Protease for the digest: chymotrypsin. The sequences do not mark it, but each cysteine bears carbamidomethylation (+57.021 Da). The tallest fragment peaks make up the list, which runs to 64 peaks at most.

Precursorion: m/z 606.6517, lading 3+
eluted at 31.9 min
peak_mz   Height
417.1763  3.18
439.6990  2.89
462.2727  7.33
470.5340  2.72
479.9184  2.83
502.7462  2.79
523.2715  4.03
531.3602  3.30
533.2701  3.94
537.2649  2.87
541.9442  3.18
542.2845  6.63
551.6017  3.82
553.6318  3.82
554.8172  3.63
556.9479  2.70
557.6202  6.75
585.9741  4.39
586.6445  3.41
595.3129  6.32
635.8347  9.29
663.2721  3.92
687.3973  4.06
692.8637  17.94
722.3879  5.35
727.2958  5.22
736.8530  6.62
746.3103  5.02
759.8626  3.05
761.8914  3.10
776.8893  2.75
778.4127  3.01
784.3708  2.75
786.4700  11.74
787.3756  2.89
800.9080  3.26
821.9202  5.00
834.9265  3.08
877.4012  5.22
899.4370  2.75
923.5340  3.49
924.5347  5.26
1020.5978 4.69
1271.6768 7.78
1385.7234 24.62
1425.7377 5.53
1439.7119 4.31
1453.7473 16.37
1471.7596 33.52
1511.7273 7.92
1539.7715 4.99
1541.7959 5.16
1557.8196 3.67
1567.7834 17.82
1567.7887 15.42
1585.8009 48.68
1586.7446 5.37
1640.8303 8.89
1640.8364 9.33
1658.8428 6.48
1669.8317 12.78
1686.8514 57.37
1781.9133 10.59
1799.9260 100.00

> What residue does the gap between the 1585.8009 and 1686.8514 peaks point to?
The observed gap, 101.0505, agrees with the residue mass of threonine (T), 101.0477.

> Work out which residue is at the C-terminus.
Leucine or isoleucine, written L/I.

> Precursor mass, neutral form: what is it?
1816.933 Da, found by subtracting 1.00728 from the m/z and multiplying the difference by 3.

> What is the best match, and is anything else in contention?
ISASKSIVHPSYNSNTL
Confidence: 99%

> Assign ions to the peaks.
b16 at 1686.8514; b15 at 1585.8009; b14 at 1471.7596; b13^2+ at 692.8637; b14-18 at 1453.7473; b15-18 at 1567.7887; b16-17 at 1669.8317; b8 at 786.4700; b12^2+ at 635.8347; b9^2+ at 462.2727; y8-18 at 877.4012; b10 at 1020.5978; b7 at 687.3973; internal PSYNSN at 663.2721; b9 at 923.5340; y15-17^2+ at 800.9080; internal NSNT at 417.1763; b16-18^2+ at 834.9265

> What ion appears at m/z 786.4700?
Ion: b8. m/z: 786.4700. Corresponds to the first 8 residues (ISASKSIV), charge 1+.

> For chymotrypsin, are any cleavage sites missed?
1, located after Y12.

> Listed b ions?
b7, b8, b9, b10, b12, b13, b14, b15 and b16.

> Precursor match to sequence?
That is an error of +0.7 ppm, since the calculated m/z is 606.6513.